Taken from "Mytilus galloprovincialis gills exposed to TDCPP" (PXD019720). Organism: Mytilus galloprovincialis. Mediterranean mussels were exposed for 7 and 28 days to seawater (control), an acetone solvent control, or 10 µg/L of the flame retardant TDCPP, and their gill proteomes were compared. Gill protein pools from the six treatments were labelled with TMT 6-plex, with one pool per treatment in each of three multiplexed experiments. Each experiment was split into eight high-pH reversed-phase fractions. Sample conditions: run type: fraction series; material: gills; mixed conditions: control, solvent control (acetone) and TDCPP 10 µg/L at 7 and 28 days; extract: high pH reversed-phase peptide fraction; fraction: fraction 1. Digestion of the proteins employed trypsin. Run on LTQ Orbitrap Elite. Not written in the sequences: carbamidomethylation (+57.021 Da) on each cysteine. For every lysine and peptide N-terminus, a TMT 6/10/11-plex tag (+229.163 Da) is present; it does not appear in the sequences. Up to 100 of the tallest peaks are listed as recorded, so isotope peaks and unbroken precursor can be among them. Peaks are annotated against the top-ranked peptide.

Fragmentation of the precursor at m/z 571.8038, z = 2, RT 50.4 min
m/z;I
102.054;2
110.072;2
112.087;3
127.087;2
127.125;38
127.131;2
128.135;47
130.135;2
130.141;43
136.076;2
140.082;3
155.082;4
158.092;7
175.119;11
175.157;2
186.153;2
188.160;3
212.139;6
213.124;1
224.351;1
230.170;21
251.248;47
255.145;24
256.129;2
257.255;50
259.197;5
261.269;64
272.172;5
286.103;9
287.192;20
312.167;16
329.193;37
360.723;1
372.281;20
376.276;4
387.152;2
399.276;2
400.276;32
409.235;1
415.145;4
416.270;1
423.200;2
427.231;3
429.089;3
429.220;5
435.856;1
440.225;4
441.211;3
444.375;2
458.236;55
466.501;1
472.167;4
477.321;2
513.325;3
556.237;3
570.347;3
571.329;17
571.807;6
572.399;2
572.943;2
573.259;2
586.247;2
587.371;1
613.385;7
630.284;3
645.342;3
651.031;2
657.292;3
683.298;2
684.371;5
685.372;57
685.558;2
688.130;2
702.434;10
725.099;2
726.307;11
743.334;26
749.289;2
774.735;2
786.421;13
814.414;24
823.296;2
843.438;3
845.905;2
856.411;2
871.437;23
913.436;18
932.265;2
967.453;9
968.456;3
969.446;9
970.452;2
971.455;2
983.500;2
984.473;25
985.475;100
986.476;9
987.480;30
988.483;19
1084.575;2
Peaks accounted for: 685.372 b5+; 458.236 y4+; 128.135 reporter; 130.141 reporter; 127.125 reporter; 329.193 y3+; 400.276 b2+; 743.334 y7+; 255.145 y2-NH3+; 814.414 b6+; 871.437 b7+; 230.170 tag ion; 287.192 b1+; 372.281 a2+; 312.167 y3-NH3+; 786.421 a6+; 175.119 y1+; 726.307 y7-NH3+; 286.103 internal P[+15.9949]GD; 158.092 y1-NH3+; 571.807 p++; 272.172 y2+; 259.197 a1+; 415.145 internal P[+15.9949]GDE; 440.225 y4-H2O+; 472.167 internal P[+15.9949]GDEG; 155.082 internal GP; 630.284 y6+; 556.237 y5-NH3+; 843.438 a7+; 441.211 y4-NH3+; 513.325 b3+; 112.087 imm(R-NH3); 130.135 reporter; 102.054 imm(E); 127.087 internal GP-CO; 856.411 y8+; 127.131 reporter
ID: GLP[+15.9949]GDEGPR (prob. 0.90)
Modified residues: oxidation on P3; Monoisotopic mass: 1141.5930 Da; Precursor mass error: +0.0 ppm; Intensity explained: 53%; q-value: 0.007; Organism: Mytilus galloprovincialis; Precursor neutral mass: 1141.593 Da